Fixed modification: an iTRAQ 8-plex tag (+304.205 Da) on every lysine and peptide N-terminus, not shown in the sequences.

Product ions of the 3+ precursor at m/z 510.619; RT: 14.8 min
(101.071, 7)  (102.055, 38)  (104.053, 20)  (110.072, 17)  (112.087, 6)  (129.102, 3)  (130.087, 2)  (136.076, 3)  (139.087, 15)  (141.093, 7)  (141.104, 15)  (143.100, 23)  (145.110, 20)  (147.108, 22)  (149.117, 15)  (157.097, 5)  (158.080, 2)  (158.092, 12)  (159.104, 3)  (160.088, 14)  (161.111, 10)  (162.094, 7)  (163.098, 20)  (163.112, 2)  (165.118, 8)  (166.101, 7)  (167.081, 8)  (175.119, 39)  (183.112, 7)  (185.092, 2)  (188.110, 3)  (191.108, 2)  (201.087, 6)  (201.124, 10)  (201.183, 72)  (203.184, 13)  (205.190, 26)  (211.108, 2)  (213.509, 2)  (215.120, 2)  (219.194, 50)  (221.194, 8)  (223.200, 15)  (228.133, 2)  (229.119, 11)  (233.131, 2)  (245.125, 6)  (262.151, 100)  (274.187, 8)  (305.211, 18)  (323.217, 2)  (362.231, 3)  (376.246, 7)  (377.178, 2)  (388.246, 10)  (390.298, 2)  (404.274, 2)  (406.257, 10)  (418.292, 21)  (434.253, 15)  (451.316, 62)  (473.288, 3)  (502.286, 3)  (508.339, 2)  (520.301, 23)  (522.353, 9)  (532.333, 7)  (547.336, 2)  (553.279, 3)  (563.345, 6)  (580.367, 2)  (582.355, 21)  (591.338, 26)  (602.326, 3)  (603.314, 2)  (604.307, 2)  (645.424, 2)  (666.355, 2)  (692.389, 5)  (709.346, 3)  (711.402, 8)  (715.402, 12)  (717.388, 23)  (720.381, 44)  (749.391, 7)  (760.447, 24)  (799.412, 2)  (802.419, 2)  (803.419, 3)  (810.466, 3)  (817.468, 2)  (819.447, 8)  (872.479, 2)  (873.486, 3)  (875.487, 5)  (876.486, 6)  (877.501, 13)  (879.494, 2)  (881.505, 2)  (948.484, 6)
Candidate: TNAEVEMK
Match confidence: 99%
Next best: -
Share of listed intensity explained: 26% | Bonds covered: 7 of 7 | Neutral mass: 1528.835 Da | Residues the ladder does not order: none
Annotation:
102.055	Imm-E
104.053	Imm-M
305.211	cleaved tag
406.257	b1
451.316	y1
502.286	b2-H2O
520.301	b2
563.345	a3
582.355	y2
591.338	b3
692.389	a4
711.402	y3
720.381	b4
802.419	b5-NH3
810.466	y4
819.447	b5
948.484	b6

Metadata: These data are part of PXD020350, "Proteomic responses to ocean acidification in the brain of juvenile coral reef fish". In terms of species, the sample is from Acanthochromis polyacanthus. Experimental condition: material: whole brain; time: juvenile, 5 weeks old; extract: protein, tryptic peptides, SCX fractionated; mixed channels: control and elevated CO2 (short-term, long-term, inter-generational) for sensitive and tolerant parental phenotypes. Proteins were proteolysed with trypsin. Instrument: Q Exactive HF.